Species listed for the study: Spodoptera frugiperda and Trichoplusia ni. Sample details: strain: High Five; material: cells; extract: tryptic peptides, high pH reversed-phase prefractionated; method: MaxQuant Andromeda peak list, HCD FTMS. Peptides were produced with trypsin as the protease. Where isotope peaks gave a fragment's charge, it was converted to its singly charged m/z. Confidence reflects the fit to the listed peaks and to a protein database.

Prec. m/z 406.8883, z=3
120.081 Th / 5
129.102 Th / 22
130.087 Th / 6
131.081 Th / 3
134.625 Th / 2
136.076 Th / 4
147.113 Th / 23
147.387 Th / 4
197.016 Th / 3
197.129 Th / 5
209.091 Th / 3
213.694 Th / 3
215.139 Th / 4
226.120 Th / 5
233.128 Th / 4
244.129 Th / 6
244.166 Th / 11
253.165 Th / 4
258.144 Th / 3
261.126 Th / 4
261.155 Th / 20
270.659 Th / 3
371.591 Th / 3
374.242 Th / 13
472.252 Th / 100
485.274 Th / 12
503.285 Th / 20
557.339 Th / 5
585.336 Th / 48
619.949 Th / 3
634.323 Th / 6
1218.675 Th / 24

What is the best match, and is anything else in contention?
1. LRSDLMELNK, very strong, 99%

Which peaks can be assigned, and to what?
129.102 = y1-H2O, 130.087 = y1-NH3, 131.081 = y2++, 147.113 = y1, 244.129 = y2-NH3, 253.165 = b2-NH3, 261.155 = y2, 374.242 = y3, 472.252 = b4, 485.274 = y4-H2O, 503.285 = y4, 557.339 = a5, 585.336 = b5, 634.323 = y5

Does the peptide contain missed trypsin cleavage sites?
1 left uncut: after R2.

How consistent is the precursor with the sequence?
Theoretical m/z = 406.8885, thus error = -0.6 ppm.